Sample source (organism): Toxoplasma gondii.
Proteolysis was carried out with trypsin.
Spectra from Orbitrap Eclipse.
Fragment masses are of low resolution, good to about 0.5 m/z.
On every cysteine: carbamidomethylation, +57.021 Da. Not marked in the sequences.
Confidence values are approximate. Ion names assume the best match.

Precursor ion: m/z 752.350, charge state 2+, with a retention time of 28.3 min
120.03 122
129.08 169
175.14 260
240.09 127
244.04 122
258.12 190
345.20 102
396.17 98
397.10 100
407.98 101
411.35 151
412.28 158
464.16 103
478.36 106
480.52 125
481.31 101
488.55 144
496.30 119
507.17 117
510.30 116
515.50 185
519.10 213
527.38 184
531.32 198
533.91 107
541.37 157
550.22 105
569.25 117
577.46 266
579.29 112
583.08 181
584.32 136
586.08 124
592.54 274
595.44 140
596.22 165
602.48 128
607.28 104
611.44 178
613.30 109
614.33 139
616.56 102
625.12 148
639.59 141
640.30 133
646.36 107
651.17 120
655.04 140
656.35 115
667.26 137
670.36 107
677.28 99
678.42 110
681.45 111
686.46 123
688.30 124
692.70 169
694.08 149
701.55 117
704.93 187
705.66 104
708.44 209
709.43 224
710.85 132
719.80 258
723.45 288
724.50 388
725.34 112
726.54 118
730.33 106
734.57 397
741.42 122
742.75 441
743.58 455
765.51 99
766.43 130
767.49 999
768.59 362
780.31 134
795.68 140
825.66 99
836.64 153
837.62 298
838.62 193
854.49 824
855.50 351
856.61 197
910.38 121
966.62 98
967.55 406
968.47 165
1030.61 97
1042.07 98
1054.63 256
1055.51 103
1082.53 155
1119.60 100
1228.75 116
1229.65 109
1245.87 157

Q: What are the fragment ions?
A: y1 +R 175.14 | y4 +SFS 496.30 | y6 +SS 670.36 | y7 +P 767.49 | y8 +S 854.49 | y9 +L 967.55 | y10 +S 1054.63 | y12 +SS 1228.75 | y4-H2O 478.36 | b3-H2O 258.12 | b4-H2O 345.20 | precursor-H2O 2+ 743.58 | imm(F) 120.03 | y7 13C 768.59 | y8 13C 855.50 | y9 13C 968.47 | y10 13C 1055.51 | y12 13C 1229.65

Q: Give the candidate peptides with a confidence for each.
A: TSSSSSLSPSSSFSR [firm]

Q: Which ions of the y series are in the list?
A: y1, y4, y6, y7, y8, y9, y10 and y12.